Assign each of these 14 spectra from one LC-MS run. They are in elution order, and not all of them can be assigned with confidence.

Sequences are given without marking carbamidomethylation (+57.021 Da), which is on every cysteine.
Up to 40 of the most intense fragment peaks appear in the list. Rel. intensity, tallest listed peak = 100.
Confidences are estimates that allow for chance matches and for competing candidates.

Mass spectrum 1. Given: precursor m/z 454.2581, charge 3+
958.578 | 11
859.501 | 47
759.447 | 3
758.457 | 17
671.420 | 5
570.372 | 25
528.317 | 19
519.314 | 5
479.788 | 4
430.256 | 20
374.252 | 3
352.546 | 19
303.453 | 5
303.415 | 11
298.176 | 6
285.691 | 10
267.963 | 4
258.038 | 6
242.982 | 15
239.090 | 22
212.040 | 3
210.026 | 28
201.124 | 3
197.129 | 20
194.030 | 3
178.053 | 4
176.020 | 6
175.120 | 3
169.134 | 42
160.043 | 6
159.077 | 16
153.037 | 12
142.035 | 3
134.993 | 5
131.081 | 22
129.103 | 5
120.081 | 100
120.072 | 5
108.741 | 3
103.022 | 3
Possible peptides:
* SAFPVTSTPVKAR | 0.99
Interpreted peaks: 120.081 [immonium F], 131.081 [a2], 159.077 [b2], 169.134 [PV-CO internal], 175.120 [y1], 197.129 [PV internal], 201.124 [VT internal], 285.691 [y5++], 298.176 [PVT internal], 352.546 [y10+++], 374.252 [y3], 430.256 [y8++], 479.788 [y9++], 519.314 [y10-H2O++], 528.317 [y10++], 570.372 [y5], 671.420 [y6], 758.457 [y7], 859.501 [y8], 958.578 [y9]

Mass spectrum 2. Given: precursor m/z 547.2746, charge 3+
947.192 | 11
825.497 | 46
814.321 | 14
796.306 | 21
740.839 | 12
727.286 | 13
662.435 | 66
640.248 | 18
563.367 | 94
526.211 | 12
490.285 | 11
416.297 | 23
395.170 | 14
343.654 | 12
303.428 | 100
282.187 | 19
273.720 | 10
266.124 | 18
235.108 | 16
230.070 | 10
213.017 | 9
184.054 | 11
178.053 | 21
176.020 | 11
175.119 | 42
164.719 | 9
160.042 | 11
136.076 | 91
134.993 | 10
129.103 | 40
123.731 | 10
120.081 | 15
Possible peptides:
* HQEMNSSYVFLKR picked at isotope +1 | 0.99
Interpreted peaks: 120.081 [immonium F], 136.076 [immonium Y], 175.119 [y1], 266.124 [b2], 282.187 [y4++], 395.170 [b3], 416.297 [y3], 526.211 [b4], 563.367 [y4], 640.248 [b5], 662.435 [y5], 727.286 [b6], 796.306 [b7-H2O], 814.321 [b7], 825.497 [y6]

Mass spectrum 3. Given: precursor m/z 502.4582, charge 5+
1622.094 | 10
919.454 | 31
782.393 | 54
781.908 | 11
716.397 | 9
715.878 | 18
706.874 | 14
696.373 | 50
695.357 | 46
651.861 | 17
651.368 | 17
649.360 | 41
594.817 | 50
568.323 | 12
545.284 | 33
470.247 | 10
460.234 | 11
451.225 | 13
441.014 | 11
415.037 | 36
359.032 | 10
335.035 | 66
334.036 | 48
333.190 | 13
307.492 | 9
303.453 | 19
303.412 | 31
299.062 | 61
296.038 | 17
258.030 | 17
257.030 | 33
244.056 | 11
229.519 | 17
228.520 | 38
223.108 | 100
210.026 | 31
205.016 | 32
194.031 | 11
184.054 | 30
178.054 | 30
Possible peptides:
* SYGRPISGQMEIVGLHSPQHGTR picked at isotope +1 | 0.90
Interpreted peaks: 223.108 [a2], 333.190 [y3], 451.225 [y8-H2O++], 460.234 [y8++], 470.247 [y4], 545.284 [y10++], 594.817 [y11++], 651.368 [y12++], 695.357 [y6], 706.874 [y13-H2O++], 715.878 [y13++], 782.393 [y7], 919.454 [y8]

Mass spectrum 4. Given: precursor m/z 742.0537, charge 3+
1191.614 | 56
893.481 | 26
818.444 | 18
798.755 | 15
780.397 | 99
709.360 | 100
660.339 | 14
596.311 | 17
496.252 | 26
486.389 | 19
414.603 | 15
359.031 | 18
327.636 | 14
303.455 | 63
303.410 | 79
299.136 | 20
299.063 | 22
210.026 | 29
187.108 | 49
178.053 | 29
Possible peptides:
* DVKKPFSTEPSNLANVSSFR picked at isotope +1 | 0.90
Interpreted peaks: 187.108 [a2], 299.136 [PSN internal], 496.252 [y4], 596.311 [y11++], 709.360 [y6], 780.397 [y7], 893.481 [y8], 1191.614 [y11]

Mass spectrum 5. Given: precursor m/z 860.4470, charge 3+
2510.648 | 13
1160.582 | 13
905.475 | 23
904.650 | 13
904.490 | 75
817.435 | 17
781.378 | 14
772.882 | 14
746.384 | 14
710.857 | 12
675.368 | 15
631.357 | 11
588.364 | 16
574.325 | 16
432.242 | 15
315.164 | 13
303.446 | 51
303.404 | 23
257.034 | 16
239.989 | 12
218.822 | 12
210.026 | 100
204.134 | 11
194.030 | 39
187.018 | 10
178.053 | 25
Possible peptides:
* LKHFEKFNDTTEALSAATAAVEGK picked at isotope +1 | 0.90
Interpreted peaks: 204.134 [y2], 315.164 [y3-H2O], 432.242 [y4], 574.325 [y6], 675.368 [y7], 772.882 [b13-NH3++], 781.378 [b13++], 817.435 [y9], 904.490 [y10]

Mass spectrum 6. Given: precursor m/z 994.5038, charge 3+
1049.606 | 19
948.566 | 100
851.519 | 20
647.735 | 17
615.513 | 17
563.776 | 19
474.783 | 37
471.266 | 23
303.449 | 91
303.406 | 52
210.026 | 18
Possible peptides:
* SNSALSEEQLTPDASTAASATPPVALPAQR picked at isotope +1 | 0.60
Interpreted peaks: 471.266 [y4], 474.783 [y9++], 948.566 [y9], 1049.606 [y10]

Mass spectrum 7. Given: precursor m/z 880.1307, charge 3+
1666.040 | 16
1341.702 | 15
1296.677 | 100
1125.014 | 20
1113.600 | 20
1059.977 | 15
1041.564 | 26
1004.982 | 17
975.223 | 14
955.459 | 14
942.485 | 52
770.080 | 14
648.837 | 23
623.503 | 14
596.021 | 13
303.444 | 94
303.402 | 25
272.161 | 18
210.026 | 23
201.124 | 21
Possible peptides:
* TLDDRDLLVATQPGEVIRHEMTK picked at isotope +1 | 0.60
Interpreted peaks: 272.161 [VAT internal], 648.837 [y11++], 770.080 [y20+++], 942.485 [b8], 1041.564 [b9], 1296.677 [y11], 1341.702 [b12]

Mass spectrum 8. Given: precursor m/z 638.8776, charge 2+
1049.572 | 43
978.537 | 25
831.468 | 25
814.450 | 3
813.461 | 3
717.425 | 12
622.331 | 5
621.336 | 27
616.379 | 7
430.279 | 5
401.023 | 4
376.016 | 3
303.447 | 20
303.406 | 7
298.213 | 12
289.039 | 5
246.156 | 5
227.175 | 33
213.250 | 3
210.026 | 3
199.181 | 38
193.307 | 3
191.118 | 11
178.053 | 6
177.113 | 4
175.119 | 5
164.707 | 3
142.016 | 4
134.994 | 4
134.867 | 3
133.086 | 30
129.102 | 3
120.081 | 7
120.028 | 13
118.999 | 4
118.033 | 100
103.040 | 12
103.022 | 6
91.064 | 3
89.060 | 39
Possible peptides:
* ILAFNTSVAIAR picked at isotope +1 | 0.99
Interpreted peaks: 120.081 [immonium F], 175.119 [y1], 199.181 [a2], 227.175 [b2], 246.156 [y2], 298.213 [b3], 430.279 [y4], 616.379 [y6], 717.425 [y7], 813.461 [y8-H2O], 831.468 [y8], 978.537 [y9], 1049.572 [y10]

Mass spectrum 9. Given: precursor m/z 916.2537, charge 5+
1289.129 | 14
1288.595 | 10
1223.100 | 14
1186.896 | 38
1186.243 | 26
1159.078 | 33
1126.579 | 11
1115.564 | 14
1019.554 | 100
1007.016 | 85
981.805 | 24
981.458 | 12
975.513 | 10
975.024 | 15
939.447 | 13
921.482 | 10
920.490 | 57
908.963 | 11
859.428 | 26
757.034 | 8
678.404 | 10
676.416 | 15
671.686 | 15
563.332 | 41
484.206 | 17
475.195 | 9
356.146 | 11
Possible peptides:
* HAQLLLEDVPEEQLQQQMESSEPVVTSQTDTRM[Oxidation]NLRNHK picked at isotope +2 | 0.55
Interpreted peaks: 356.146 [PEE internal], 484.206 [PEEQ internal], 563.332 [b5], 671.686 [y17+++], 676.416 [b6], 859.428 [y14++], 908.963 [y15++], 920.490 [b8], 975.024 [y17-CH4SO++], 1007.016 [y17++], 1019.554 [b9], 1186.243 [y30+++], 1223.100 [y21++]

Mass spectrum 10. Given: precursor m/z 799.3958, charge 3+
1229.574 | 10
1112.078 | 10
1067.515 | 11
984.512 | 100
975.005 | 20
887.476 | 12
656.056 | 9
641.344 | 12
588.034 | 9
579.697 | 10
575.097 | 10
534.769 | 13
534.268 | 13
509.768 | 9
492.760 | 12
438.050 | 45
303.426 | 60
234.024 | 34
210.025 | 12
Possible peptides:
* HKFVEPDVDVNMPEDLAGNLR picked at isotope +1 | 0.60
Interpreted peaks: 492.760 [y9++], 534.268 [b9++], 534.769 [b9++ M+1], 641.344 [b5], 984.512 [y9], 1067.515 [b9], 1229.574 [y11]

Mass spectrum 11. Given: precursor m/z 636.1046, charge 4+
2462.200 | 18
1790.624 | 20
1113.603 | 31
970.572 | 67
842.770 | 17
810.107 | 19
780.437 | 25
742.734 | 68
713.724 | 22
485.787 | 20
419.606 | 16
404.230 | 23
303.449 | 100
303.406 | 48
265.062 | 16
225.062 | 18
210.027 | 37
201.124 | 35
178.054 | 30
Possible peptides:
* LSLSGDSTEKFIYKPKDLIWAK picked at isotope +2 | 0.60
Interpreted peaks: 201.124 [b2], 404.230 [y3], 485.787 [y8++], 713.724 [y18+++], 742.734 [y19+++], 780.437 [y20+++], 970.572 [y8], 1113.603 [y19++]

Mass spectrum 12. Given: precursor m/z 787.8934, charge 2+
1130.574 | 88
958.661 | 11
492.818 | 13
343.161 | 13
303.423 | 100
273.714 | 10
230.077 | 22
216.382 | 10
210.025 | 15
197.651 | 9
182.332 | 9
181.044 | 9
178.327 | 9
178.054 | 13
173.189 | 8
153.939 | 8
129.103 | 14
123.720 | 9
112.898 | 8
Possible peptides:
* NDLTPQTMQWAIR picked at isotope +1 | 0.80
Interpreted peaks: 230.077 [b2], 343.161 [b3], 1130.574 [y9]

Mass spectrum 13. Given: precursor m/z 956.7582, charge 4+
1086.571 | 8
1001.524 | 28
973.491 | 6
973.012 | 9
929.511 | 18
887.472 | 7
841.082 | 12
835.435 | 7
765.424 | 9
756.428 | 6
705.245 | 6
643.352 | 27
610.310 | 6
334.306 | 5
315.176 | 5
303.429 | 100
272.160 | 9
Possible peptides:
* TAVYIGGKPVTVMSASSGIGSPGSSSTNKLVMLPGATAAR picked at isotope +3 | 0.90
Interpreted peaks: 272.160 [b3], 643.352 [y7], 756.428 [y8], 765.424 [y15++], 835.435 [y27+++], 887.472 [y9], 929.511 [y19++], 973.012 [y20++], 973.491 [b21-H2O++], 1001.524 [y21++], 1086.571 [y23++]

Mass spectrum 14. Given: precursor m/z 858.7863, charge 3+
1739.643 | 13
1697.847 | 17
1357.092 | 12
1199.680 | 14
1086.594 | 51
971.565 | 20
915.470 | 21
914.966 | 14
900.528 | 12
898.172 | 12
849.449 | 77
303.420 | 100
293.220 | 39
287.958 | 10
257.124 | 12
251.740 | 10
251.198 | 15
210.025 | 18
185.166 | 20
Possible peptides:
* LVQQYLMPSDAQIDAAVDQLAKR picked at isotope +1 | 0.90
Interpreted peaks: 185.166 [a2], 257.124 [QQ internal], 849.449 [y16++], 900.528 [y8], 914.966 [y17++], 915.470 [y17++ M+1], 971.565 [y9], 1086.594 [y10], 1199.680 [y11]

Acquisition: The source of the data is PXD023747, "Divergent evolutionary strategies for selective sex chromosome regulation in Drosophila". Origin (species): Drosophila virilis. Recorded for this sample: treatment: FLAG pull-down of MSL2vir-FLAG; extract: anti-FLAG affinity purification, on-bead tryptic digest. Peptides were generated by digestion with trypsin. The mass spectrometer used was Q Exactive HF, with HCD as the fragmentation method.